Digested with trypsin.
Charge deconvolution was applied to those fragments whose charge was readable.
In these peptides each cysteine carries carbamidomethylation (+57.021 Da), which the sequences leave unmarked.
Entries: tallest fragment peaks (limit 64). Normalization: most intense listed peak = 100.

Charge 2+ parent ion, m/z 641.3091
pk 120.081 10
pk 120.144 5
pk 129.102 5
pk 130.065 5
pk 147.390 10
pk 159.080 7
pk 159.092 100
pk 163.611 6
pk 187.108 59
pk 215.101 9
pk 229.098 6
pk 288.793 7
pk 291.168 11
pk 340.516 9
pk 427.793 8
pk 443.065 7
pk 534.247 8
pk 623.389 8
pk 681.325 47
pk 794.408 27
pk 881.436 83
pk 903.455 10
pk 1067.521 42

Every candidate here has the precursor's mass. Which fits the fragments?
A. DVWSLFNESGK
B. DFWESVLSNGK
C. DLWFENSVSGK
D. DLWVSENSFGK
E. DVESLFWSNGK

Candidate A: DVWSLFNESGK.

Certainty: 99%
Matched peaks:
ion	m/z
imm F	120.08
y1-H2O	129.10
imm W	159.09
a2	187.11
b2	215.10
y3	291.17
y5	534.25
y6	681.33
y7	794.41
y8	881.44
y9	1067.52